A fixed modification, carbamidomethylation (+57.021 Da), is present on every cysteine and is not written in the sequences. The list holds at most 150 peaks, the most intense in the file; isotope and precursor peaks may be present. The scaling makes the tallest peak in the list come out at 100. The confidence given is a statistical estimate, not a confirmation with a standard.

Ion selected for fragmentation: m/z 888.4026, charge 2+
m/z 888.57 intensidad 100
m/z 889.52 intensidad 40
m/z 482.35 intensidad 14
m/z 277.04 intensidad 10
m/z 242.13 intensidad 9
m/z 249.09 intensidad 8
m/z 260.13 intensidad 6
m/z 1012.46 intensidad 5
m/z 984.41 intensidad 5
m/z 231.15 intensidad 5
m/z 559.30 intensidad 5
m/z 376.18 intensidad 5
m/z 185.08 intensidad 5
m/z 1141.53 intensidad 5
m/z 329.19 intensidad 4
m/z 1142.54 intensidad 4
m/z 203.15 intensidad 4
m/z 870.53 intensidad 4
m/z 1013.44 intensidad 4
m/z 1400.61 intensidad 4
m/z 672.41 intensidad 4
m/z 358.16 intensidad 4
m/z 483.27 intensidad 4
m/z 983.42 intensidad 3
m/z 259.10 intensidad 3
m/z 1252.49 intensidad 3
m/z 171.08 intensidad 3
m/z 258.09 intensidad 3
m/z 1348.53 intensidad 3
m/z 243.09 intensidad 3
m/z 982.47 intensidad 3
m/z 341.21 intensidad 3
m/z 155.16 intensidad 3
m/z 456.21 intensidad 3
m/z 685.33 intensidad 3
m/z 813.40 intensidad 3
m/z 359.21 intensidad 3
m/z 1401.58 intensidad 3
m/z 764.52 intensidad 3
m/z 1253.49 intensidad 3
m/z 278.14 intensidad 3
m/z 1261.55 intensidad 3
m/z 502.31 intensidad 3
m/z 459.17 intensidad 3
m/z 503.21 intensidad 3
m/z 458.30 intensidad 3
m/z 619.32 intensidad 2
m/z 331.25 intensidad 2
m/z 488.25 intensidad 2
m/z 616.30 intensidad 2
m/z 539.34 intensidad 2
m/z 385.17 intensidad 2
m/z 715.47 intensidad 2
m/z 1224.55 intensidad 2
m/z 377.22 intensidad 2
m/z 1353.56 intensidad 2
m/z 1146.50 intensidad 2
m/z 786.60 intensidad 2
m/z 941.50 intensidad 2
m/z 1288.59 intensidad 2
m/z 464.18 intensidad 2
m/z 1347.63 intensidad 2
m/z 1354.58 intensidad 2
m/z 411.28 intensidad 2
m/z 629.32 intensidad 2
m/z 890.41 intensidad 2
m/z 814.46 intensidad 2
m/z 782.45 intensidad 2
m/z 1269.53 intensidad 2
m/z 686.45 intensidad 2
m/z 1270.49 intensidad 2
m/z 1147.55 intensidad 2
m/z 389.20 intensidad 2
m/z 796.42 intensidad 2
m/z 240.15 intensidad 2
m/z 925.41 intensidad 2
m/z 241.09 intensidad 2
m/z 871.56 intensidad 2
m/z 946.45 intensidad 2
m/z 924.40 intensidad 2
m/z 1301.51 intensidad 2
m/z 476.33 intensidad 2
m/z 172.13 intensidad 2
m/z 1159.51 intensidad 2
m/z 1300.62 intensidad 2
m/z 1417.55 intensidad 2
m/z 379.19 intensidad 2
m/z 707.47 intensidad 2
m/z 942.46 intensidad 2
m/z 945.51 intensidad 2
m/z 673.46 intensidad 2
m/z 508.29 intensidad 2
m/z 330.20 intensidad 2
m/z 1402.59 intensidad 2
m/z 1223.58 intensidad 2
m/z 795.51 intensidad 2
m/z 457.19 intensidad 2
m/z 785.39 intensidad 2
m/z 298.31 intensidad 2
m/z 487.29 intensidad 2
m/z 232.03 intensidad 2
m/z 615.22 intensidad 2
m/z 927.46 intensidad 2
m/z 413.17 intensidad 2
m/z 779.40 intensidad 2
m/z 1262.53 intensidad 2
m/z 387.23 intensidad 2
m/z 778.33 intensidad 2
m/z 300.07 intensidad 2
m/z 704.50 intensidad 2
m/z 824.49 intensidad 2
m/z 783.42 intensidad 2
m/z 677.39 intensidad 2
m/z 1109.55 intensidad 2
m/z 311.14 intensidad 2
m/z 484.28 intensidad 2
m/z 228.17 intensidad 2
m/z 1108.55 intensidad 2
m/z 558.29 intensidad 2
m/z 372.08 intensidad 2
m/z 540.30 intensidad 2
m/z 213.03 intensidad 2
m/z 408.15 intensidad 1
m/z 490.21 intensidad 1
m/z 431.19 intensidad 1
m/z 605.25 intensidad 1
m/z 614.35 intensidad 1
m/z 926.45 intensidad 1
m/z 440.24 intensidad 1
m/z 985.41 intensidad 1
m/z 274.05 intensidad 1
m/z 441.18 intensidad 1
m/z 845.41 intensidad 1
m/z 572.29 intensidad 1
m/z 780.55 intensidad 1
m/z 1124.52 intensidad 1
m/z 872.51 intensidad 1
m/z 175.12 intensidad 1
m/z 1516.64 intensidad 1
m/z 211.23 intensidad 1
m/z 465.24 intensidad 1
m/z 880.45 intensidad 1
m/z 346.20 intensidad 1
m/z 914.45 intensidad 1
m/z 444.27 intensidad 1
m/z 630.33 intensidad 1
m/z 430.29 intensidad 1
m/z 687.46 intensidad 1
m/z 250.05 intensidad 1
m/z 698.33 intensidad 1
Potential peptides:
1) EFVMQEAQQNDDVSK[Label:13C(6)15N(2)] (high)
Formula: C67[13C]6H114N18[15N]2O29S | Calculated monoisotopic mass: 1774.7923 Da | Precursor error: -0.9 ppm | Protein match: Serine/threonine-protein phosphatase 4 regulatory subunit 3A (PPP4R3A, Q6IN85) | Position in protein: 398-412 | Order not fixed by the main ion series: E1-F2, N10-D11
Annotated peaks: 155.16 y1, 242.13 y2, 249.09 a2, 259.10 b2-H2O, 277.04 b2, 341.21 y3, 358.16 b3-H2O, 376.18 b3, 456.21 y4, 685.33 y6, 813.40 y7, 924.40 y8-NH3, 941.50 y8, 1012.46 y9, 1013.44 y9 M+1, 1124.52 y10-NH3, 1141.53 y10, 1269.53 y11, 1270.49 y11 M+1, 1400.61 y12, 1401.58 y12 M+1, 1417.55 b12-H2O, 1516.64 b13-H2O

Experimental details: Sample from Homo sapiens. Note that the instrument was Orbitrap Fusion. MS2 resolution: low (0.5 m/z tolerance).